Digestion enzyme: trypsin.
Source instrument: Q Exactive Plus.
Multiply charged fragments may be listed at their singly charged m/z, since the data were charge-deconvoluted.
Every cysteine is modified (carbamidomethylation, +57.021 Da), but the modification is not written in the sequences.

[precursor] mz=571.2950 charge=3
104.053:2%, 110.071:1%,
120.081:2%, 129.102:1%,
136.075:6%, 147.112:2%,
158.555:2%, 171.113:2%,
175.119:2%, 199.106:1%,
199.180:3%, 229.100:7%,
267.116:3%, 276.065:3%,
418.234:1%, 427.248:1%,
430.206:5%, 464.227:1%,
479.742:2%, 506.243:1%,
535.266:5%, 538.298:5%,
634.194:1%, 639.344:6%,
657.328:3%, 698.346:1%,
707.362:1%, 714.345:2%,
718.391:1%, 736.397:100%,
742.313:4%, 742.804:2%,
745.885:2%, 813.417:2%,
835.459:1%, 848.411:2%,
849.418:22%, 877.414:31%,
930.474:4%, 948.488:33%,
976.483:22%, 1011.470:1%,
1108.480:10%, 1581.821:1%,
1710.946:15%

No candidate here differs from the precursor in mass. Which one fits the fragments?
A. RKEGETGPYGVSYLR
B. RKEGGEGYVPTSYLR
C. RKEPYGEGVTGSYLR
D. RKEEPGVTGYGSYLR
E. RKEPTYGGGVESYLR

Final answer: B, RKEGGEGYVPTSYLR. b and y ions that find a matching peak: 3 for A, 10 for B, 3 for C, 3 for D and 3 for E.

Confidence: confident
Annotation:
* 175.12 = y1
* 538.30 = y4
* 639.34 = y5
* 736.40 = y6
* 835.46 = y7
* 418.23 = y7^2+
* 657.33 = b6
* 714.35 = b7
* 877.41 = b8
* 976.48 = b9
* 718.39 = y6-H2O
* 430.21 = b8-H2O^2+
* 479.74 = b9-H2O^2+
* 849.42 = a8
* 948.49 = a9
* 171.11 = internal PT-CO
* 199.11 = internal PT
* 136.08 = imm(Y)